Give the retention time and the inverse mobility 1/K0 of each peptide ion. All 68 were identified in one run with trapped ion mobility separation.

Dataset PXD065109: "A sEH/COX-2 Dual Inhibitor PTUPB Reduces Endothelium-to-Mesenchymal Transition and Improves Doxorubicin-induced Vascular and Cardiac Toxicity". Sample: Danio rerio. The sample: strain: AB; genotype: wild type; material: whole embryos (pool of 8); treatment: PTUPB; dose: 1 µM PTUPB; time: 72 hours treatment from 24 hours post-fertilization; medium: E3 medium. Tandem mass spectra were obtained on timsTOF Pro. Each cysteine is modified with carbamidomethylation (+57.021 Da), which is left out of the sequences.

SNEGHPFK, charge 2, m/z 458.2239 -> 1/K0 0.754, RT 16.1 min
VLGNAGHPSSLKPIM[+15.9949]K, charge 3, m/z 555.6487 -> 1/K0 0.850, RT 26.0 min
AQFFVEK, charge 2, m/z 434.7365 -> 1/K0 0.740, RT 31.1 min
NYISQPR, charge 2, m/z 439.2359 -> 1/K0 0.750, RT 22.3 min
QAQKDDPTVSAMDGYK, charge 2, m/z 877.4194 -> 1/K0 1.036, RT 26.9 min
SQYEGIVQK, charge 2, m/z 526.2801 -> 1/K0 0.820, RT 24.6 min
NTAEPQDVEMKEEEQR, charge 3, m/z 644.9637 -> 1/K0 0.875, RT 23.9 min
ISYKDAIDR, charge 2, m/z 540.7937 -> 1/K0 0.852, RT 26.8 min
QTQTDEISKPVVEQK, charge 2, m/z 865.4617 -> 1/K0 1.099, RT 24.7 min
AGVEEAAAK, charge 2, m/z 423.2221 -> 1/K0 0.713, RT 17.5 min
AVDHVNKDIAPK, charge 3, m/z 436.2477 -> 1/K0 0.737, RT 20.7 min
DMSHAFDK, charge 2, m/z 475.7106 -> 1/K0 0.779, RT 23.2 min
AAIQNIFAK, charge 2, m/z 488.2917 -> 1/K0 0.810, RT 60.4 min
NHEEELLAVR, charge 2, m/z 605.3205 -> 1/K0 0.939, RT 30.1 min
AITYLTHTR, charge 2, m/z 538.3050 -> 1/K0 0.854, RT 26.0 min
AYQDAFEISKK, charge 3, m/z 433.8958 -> 1/K0 0.707, RT 29.6 min
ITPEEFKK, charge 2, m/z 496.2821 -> 1/K0 0.809, RT 23.8 min
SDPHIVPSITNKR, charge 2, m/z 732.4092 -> 1/K0 0.976, RT 27.2 min
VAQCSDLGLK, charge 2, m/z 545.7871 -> 1/K0 0.835, RT 27.1 min
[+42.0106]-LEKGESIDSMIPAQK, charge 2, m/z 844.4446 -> 1/K0 1.040, RT 57.1 min
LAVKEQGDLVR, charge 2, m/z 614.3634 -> 1/K0 0.901, RT 26.8 min
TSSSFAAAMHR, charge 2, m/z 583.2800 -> 1/K0 0.907, RT 25.4 min
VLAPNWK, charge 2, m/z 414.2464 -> 1/K0 0.708, RT 31.3 min
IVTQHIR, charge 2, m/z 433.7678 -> 1/K0 0.783, RT 19.8 min
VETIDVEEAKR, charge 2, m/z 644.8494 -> 1/K0 0.942, RT 25.8 min
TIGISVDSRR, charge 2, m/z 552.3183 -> 1/K0 0.891, RT 26.8 min
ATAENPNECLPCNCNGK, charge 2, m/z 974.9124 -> 1/K0 1.065, RT 24.4 min
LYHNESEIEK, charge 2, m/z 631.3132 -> 1/K0 0.916, RT 21.2 min
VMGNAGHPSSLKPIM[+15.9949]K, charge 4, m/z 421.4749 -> 1/K0 0.768, RT 24.4 min
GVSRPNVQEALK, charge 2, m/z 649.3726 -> 1/K0 0.930, RT 26.9 min
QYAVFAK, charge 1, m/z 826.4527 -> 1/K0 1.184, RT 28.5 min
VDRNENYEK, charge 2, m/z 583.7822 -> 1/K0 0.868, RT 15.8 min
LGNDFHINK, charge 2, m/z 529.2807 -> 1/K0 0.824, RT 27.1 min
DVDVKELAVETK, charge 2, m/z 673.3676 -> 1/K0 0.941, RT 58.4 min
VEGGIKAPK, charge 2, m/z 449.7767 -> 1/K0 0.788, RT 20.1 min
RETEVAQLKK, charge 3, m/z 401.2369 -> 1/K0 0.694, RT 19.3 min
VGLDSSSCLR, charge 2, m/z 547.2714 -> 1/K0 0.831, RT 28.0 min
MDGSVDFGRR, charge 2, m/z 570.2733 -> 1/K0 0.882, RT 25.4 min
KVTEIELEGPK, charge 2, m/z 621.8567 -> 1/K0 0.890, RT 29.7 min
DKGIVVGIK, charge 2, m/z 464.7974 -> 1/K0 0.804, RT 29.0 min
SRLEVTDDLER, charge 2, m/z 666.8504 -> 1/K0 0.940, RT 62.6 min
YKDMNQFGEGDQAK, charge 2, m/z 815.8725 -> 1/K0 1.007, RT 24.3 min
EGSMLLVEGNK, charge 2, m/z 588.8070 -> 1/K0 0.866, RT 33.4 min
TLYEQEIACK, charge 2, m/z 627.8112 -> 1/K0 0.910, RT 29.1 min
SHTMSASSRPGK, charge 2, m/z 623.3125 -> 1/K0 0.896, RT 16.0 min
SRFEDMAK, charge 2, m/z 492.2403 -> 1/K0 0.806, RT 22.3 min
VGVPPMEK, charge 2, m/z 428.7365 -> 1/K0 0.728, RT 27.0 min
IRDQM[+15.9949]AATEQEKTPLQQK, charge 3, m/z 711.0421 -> 1/K0 0.910, RT 22.4 min
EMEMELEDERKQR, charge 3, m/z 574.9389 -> 1/K0 0.793, RT 25.9 min
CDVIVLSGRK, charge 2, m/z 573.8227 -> 1/K0 0.891, RT 28.7 min
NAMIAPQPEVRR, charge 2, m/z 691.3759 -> 1/K0 0.930, RT 27.3 min
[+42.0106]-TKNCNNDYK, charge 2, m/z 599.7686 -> 1/K0 0.872, RT 15.9 min
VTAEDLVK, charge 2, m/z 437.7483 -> 1/K0 0.755, RT 29.0 min
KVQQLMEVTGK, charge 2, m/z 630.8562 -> 1/K0 0.907, RT 28.1 min
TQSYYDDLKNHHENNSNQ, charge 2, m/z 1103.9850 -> 1/K0 1.138, RT 24.0 min
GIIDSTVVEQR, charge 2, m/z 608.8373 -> 1/K0 0.880, RT 54.5 min
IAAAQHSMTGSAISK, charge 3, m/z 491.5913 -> 1/K0 0.723, RT 23.4 min
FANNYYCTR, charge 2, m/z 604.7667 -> 1/K0 0.865, RT 26.2 min
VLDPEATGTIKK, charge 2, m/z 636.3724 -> 1/K0 0.934, RT 25.8 min
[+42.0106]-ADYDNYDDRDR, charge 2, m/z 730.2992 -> 1/K0 0.986, RT 24.4 min
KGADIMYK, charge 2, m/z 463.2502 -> 1/K0 0.789, RT 22.4 min
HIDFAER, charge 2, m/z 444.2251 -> 1/K0 0.797, RT 24.1 min
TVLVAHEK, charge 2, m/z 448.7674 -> 1/K0 0.801, RT 19.9 min
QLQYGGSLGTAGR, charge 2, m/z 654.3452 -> 1/K0 0.919, RT 29.3 min
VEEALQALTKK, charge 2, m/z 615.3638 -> 1/K0 0.918, RT 30.5 min
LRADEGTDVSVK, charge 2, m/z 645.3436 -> 1/K0 0.910, RT 23.2 min
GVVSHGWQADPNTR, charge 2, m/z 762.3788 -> 1/K0 0.989, RT 25.8 min
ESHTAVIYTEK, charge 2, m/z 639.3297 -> 1/K0 0.906, RT 23.4 min